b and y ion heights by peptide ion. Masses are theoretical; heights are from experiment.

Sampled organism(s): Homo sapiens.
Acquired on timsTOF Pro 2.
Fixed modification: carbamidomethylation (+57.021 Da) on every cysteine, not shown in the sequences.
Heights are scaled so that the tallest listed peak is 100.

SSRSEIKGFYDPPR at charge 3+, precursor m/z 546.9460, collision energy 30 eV
175.071	21	b2
272.172	17	y2
331.172	10	b3
369.224	100	y3
418.204	20	b4
423.227	22	b8(2+)
484.251	11	y4
496.762	30	b9(2+)
546.795	34	y9(2+)
547.247	65	b5
578.293	37	b10(2+)
635.807	19	b11(2+)
647.315	16	y5
660.331	5	b6
788.426	12	b7
794.383	12	y6
845.448	7	b8
851.405	18	y7

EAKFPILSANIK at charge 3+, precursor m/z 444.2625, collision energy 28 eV
329.182	38	b3
374.240	24	y3
445.277	50	y4
476.250	33	b4
532.309	100	y5
573.303	24	b5
601.369	10	y11(2+)
645.393	11	y6
686.387	12	b6

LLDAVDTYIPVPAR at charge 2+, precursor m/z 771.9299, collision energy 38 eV
227.175	8	b2
342.202	21	b3
343.209	24	y3
413.239	21	b4
442.277	14	y4
512.308	14	b5
539.330	100	y5
627.335	10	b6
652.414	29	y6
728.383	7	b7
815.477	21	y7
891.446	6	b8
916.525	18	y8
1004.530	1	b9
1031.552	43	y9
1101.583	7	b10
1130.620	12	y10
1201.658	6	y11
1316.684	13	y12
1429.769	3	y13